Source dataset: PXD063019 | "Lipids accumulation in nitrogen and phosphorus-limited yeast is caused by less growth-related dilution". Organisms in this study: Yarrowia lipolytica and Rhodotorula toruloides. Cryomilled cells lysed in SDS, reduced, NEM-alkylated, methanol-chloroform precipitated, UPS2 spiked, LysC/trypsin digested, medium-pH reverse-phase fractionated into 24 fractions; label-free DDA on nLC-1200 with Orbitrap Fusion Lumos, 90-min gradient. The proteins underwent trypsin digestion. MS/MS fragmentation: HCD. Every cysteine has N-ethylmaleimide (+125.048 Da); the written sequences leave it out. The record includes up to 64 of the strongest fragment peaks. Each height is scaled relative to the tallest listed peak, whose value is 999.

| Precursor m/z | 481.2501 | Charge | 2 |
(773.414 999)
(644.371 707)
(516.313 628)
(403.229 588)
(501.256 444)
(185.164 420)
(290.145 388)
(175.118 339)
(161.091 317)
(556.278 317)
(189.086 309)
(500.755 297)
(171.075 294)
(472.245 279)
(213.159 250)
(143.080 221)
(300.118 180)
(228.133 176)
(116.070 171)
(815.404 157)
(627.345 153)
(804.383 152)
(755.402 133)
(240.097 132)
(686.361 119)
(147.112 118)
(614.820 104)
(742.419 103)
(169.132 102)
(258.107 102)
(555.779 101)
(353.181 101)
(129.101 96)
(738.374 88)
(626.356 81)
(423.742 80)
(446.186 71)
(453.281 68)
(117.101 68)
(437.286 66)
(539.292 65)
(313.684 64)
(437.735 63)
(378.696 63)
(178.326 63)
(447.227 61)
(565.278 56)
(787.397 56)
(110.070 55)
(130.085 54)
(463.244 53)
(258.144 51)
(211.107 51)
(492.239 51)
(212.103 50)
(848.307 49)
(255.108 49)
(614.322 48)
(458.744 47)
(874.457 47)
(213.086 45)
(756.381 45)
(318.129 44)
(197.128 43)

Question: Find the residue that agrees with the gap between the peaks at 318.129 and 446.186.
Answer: Gap 128.057: glutamine (Q), residue mass 128.059.

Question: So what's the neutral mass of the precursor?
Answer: The expression (m/z − 1.00728) × 2 evaluates to 960.486 Da.

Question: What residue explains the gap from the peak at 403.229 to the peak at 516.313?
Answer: The gap is 113.084, which matches leucine or isoleucine (L/I), residue mass 113.084.

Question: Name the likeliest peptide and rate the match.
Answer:
1. STEQLIDR (99%)

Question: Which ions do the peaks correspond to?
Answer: [(161.091, "a2"), (171.075, "b2-H2O"), (175.118, "y1"), (189.086, "b2"), (240.097, "internal EQ-H2O"), (258.107, "internal EQ"), (290.145, "y2"), (300.118, "b3-H2O"), (313.684, "y5-H2O^2"), (318.129, "b3"), (378.696, "y6-NH3^2"), (403.229, "y3"), (437.735, "y7^2"), (446.186, "b4"), (472.245, "parent-H2O^2"), (516.313, "y4"), (626.356, "y5-H2O"), (627.345, "y5-NH3"), (644.371, "y5"), (755.402, "y6-H2O"), (756.381, "y6-NH3"), (773.414, "y6"), (874.457, "y7")]

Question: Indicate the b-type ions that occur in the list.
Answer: b2, b3 and b4.

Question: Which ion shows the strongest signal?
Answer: At m/z 773.414 the ion is y6, which denotes the last 6 residues (EQLIDR), charge 1+.